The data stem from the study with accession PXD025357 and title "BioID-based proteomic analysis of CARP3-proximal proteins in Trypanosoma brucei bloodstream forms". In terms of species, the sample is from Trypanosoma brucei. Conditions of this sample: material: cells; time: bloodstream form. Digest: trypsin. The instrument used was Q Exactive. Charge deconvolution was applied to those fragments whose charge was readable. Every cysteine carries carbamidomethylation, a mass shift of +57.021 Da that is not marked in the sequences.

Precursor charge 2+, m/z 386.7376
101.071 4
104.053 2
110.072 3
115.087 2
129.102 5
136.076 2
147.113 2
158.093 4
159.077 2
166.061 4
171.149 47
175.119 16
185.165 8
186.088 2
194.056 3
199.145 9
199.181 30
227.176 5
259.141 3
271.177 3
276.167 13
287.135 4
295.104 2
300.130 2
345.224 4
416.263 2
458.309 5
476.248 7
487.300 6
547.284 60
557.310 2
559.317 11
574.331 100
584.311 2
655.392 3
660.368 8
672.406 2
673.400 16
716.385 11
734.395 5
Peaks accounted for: 574.331 -> y5 | 171.149 -> a2 | 673.400 -> y6 | 175.119 -> y1 | 199.145 -> b2 | 487.300 -> y4 | 158.093 -> y1-NH3 | 287.135 -> internal-SAQ | 101.071 -> immonium Q | 271.177 -> y2-NH3 | 655.392 -> y6-H2O | 416.263 -> y3 | 159.077 -> internal-SA | 557.310 -> y5-NH3
Best candidate: VVSAQIR
Reliability: confident
Mods: none | Formula: C33H61N11O10 | Monoisotopic mass: 771.4603 Da | Precursor error: +0.5 ppm | Share of listed intensity explained: 52% | Cleavages seen: 5 of 6 | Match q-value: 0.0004 | Order taken from the database: Q5-I6